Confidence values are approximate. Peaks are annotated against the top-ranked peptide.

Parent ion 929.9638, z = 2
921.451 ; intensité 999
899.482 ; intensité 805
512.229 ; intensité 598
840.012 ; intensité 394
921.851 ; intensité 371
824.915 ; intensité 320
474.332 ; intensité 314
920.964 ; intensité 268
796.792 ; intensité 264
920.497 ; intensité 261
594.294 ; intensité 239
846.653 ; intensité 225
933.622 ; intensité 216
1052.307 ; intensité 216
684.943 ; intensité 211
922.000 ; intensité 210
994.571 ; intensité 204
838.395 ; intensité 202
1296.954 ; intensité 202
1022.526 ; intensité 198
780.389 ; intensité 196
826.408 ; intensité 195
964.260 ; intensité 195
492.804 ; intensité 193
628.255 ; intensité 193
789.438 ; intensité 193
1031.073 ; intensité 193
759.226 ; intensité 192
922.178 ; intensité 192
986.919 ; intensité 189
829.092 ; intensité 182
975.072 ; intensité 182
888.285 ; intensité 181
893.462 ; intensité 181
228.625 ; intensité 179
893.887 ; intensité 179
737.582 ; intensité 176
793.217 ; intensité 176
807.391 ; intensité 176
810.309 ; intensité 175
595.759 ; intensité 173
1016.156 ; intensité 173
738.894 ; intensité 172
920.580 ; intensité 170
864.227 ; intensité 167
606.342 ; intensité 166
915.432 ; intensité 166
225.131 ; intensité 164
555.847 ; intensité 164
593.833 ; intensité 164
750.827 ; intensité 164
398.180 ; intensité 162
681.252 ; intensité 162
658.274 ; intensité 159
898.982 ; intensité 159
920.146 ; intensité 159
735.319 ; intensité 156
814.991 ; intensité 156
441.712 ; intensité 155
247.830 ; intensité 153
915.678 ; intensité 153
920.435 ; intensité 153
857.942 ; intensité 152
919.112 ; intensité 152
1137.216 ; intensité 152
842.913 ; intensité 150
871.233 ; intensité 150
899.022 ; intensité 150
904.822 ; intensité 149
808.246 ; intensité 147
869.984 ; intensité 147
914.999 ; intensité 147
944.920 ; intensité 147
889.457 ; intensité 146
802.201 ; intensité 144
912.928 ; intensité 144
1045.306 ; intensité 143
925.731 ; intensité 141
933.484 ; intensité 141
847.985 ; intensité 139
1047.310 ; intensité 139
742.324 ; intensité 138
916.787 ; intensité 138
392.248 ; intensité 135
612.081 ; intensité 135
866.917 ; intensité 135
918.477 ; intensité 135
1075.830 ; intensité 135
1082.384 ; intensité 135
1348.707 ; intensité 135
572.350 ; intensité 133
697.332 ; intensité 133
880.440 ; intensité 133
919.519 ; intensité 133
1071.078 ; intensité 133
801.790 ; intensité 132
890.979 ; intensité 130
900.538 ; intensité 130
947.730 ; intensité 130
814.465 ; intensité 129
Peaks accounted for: 474.332 is y4; 398.180 is b3 +PNW; 512.229 is b4 +N; 920.964 is prec-H2O^2; 921.451 is prec-NH3^2
First choice: PNWNANTMNNDLTLLK
Confidence: 0.60
Precursor neutral mass: 1857.913 Da

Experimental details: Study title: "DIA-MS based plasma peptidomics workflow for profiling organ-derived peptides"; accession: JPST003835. Sample species: Mus musculus. The sample: material: pancreas; extract: endogenous peptide extract. Note that the peptides were measured with no protease digestion. The experiment used timsTOF HT as its mass spectrometer.